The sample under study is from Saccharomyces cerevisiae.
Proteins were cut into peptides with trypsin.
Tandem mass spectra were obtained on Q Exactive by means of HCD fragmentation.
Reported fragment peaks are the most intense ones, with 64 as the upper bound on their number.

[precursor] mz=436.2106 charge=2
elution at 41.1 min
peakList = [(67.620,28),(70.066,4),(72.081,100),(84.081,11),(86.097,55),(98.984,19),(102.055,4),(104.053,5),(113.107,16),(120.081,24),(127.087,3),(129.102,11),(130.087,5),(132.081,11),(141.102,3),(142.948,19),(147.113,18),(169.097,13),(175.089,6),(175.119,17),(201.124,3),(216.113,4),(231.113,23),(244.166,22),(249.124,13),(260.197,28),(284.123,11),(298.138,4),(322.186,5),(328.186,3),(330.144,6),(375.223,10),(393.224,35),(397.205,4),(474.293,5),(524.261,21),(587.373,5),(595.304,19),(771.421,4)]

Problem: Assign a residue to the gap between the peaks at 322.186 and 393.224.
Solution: Gap: 71.038 | Match: alanine (A) | Residue mass: 71.037

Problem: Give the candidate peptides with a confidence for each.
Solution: EFAMAFR
Reliability: very strong, 99%
Also possible: none close

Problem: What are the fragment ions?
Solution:
ion	m/z
a1	102.055
immonium M	104.053
immonium F	120.081
y1	175.119
a2	249.124
y2	322.186
b3-H2O	330.144
y3	393.224
y4	524.261
y5	595.304

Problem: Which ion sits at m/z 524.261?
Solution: At m/z 524.261 the ion is y4, which denotes the last 4 residues (MAFR), charge 1+.

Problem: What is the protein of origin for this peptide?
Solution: DNA primase small subunit (PRI1, P10363), residues 46 to 52.

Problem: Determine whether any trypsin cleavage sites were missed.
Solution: Zero missed sites.